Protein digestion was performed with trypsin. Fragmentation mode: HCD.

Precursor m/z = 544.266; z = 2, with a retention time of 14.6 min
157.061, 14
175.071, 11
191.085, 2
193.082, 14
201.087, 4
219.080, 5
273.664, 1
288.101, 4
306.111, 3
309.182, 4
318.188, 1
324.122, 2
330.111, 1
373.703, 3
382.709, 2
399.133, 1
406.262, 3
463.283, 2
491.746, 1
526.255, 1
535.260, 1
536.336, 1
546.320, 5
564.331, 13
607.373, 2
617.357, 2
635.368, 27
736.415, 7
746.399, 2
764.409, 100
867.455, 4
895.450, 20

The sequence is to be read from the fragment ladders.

In neutral form, the 2+ precursor at m/z 544.266 has a mass of 1086.517 Da.

Start at 1.007 (a proton) and follow the b series from the N-terminus:
b1 406.262: +405.255 = T with the terminal +304.21
b2 463.283: +57.021 = G
b3 564.331: +101.048 = T
b4 635.368: +71.037 = A
b5 764.409: +129.041 = E
b6 895.450: +131.041 = M
Spacing between the final b ion and MH+ minus water: 174.06 = tentatively S + S

So far the sequence reads (tmtpro)-TGTAEM<174.06>, with masses in place of the unread parts.

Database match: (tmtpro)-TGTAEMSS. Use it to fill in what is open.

- SS: calculated 174.064, observed 174.06
The peptide's calculated mass is 1086.519 Da.

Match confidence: firm
Fragment matches: 764.41 is b5, 635.37 is b4, 895.45 is b6, 193.08 is y2, 564.33 is b3, 175.07 is y2-H2O, 736.42 is a5, 546.32 is b3-H2O, 219.08 is internal MS, 201.09 is internal AE, 867.46 is a6, 406.26 is b1, 306.11 is y3-H2O, 191.09 is internal MS-CO, 607.37 is a4, 617.36 is b4-H2O, 463.28 is b2, 746.40 is b5-H2O, 324.12 is y3, 536.34 is a3, 535.26 is prec-H2O++